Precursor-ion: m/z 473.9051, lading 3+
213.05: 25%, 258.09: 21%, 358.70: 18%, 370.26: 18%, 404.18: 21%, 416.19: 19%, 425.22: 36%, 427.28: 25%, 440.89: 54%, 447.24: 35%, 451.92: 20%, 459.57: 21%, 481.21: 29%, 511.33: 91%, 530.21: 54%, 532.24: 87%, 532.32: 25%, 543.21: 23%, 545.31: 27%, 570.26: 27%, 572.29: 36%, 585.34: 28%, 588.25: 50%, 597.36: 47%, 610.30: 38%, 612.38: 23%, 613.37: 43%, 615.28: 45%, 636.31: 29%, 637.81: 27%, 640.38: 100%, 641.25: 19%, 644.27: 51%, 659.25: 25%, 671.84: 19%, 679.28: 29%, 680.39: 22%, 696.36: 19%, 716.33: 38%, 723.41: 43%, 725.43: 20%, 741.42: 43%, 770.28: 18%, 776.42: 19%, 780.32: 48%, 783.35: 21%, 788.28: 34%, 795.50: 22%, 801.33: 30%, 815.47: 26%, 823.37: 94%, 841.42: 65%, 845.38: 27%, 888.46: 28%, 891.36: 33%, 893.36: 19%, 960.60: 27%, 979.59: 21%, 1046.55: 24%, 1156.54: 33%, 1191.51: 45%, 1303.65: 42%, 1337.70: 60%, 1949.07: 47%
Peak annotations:
532.24  y4
679.28  y5 +M[Oxidation]
780.32  y6 +T
511.33  b4
640.38  b5 +E
741.42  b6 +T
888.46  b7 +M[Oxidation]
615.28  y5-CH4SO
716.33  y6-CH4SO
845.38  y7-CH4SO
891.36  y7-H2O
723.41  b6-H2O
370.26  a3
612.38  a5
First choice: RQILETM[Oxidation]QNDR
Conf.: 0.90
PTMs: oxidation on M7; Theoretical neutral mass: 1418.6936 Da; Error: -0.1 ppm; Matched intensity: 29%; Bonds covered: 4 of 10; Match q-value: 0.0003; Protein match: Golgin subfamily A member 2 (GOLGA2, Q08379); Taxon: Homo sapiens; Observed mass: 1418.693 Da; Order not shown by the fragments: R1-L4, Q8-R11

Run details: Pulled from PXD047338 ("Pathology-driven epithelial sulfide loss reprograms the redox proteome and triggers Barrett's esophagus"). Sample source (organism): Homo sapiens. Recorded for this sample: material: esophageal biopsy. Enzymatic digestion was performed using trypsin. The peptides were measured on timsTOF Pro 2.